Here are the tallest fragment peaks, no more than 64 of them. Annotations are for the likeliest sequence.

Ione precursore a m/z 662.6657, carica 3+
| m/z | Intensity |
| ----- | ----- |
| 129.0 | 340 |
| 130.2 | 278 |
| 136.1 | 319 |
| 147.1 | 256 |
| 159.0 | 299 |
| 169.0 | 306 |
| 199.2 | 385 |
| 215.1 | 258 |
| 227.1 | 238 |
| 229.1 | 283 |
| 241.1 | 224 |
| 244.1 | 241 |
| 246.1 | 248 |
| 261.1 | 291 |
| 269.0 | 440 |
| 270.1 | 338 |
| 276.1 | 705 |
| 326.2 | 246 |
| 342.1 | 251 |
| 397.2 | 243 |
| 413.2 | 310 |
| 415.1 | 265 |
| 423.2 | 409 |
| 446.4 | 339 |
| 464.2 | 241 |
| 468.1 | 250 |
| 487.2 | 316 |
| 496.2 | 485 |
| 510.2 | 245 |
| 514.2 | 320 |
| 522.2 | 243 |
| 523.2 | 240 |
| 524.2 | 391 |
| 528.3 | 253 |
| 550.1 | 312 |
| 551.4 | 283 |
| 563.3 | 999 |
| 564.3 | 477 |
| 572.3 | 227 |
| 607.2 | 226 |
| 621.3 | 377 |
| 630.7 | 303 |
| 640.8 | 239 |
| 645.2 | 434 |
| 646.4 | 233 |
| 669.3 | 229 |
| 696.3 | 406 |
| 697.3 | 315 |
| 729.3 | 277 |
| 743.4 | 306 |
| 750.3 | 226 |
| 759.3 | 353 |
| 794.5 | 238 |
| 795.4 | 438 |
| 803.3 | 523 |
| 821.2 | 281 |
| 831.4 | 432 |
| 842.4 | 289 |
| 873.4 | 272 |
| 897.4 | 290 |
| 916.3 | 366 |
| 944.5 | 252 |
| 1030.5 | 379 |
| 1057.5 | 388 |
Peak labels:
- y1, 147.1
- y2, 246.1
- y4, 524.2
- y6, 696.3
- y7, 795.4
- y16++, 842.4
- y2-NH3, 229.1
- b4-NH3, 415.1
- a3, 276.1
- a2 or y1-H2O, 129.0
Match: GVFQFVPGNGSTVGDFMVK
Match confidence: strong
Mods: none
Calculated monoisotopic mass: 1984.9717 Da
Precursor mass error: +1.8 ppm
Share of listed intensity explained: 17%
Bonds covered: 6 of 18
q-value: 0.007
Taxon: Trichodesmium erythraeum
Neutral mass: 1984.975 Da
Stretches of unproven order: G1-F3, Q4-T12, G14-D15, F16-M17

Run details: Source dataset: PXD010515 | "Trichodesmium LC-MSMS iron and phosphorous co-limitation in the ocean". The sample was sourced from Trichodesmium erythraeum IMS101. The sample: strain: IMS101. enzyme=trypsin. Acquisition instrument: Orbitrap Fusion. Fragment tolerance: 0.5 m/z.